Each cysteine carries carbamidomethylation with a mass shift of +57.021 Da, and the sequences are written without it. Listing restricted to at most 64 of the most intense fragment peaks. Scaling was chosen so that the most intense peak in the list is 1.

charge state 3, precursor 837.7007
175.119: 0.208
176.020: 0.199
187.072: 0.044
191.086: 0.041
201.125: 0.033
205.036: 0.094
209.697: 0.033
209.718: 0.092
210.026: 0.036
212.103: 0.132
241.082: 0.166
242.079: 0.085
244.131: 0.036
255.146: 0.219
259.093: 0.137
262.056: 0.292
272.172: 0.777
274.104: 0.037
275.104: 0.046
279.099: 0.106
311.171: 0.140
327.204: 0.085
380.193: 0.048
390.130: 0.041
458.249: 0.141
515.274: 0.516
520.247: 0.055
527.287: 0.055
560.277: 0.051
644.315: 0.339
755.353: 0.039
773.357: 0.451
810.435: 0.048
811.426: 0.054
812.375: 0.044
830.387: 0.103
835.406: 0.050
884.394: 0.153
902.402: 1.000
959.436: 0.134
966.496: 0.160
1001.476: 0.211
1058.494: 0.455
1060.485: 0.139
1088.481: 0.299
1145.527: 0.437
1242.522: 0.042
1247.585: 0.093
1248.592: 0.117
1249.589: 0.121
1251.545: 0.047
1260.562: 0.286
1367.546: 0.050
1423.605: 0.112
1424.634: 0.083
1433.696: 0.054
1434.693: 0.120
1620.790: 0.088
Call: APTKESSEEEYDSGVEEEGWPR
Confidence: 0.99
Next best: n/a
Modifications: none; Formula: C106H155N27O44; Theoretical neutral mass: 2510.0721 Da; Explained intensity: 73%; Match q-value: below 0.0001; Stretches of unproven order: A1-E5, S6-E8
Peaks accounted for:
175.119: 0.208 y1
176.020: 0.199 n/a
187.072: 0.044 int(EG)
191.086: 0.041 n/a
201.125: 0.033 n/a
205.036: 0.094 n/a
209.697: 0.033 n/a
209.718: 0.092 n/a
210.026: 0.036 n/a
212.103: 0.132 n/a
241.082: 0.166 int(EE-H2O)
242.079: 0.085 n/a
244.131: 0.036 int(SGV)
255.146: 0.219 y2-NH3
259.093: 0.137 int(EE)
262.056: 0.292 n/a
272.172: 0.777 y2
274.104: 0.037 n/a
275.104: 0.046 n/a
279.099: 0.106 int(YD)
311.171: 0.140 n/a
327.204: 0.085 int(PTK)
380.193: 0.048 n/a
390.130: 0.041 n/a
458.249: 0.141 y3
515.274: 0.516 y4
520.247: 0.055 n/a
527.287: 0.055 b5
560.277: 0.051 n/a
644.315: 0.339 y5
755.353: 0.039 y6-H2O
773.357: 0.451 y6
810.435: 0.048 n/a
811.426: 0.054 n/a
812.375: 0.044 b8-H2O
830.387: 0.103 b8
835.406: 0.050 n/a
884.394: 0.153 y7-H2O
902.402: 1.000 y7
959.436: 0.134 b9
966.496: 0.160 n/a
1001.476: 0.211 y8
1058.494: 0.455 y9
1060.485: 0.139 a10
1088.481: 0.299 b10
1145.527: 0.437 y10
1242.522: 0.042 y11-H2O
1247.585: 0.093 n/a
1248.592: 0.117 n/a
1249.589: 0.121 n/a
1251.545: 0.047 b11
1260.562: 0.286 y11
1367.546: 0.050 n/a
1423.605: 0.112 y12
1424.634: 0.083 n/a
1433.696: 0.054 n/a
1434.693: 0.120 n/a
1620.790: 0.088 n/a

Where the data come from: Digestion: trypsin. Instrument | Q Exactive.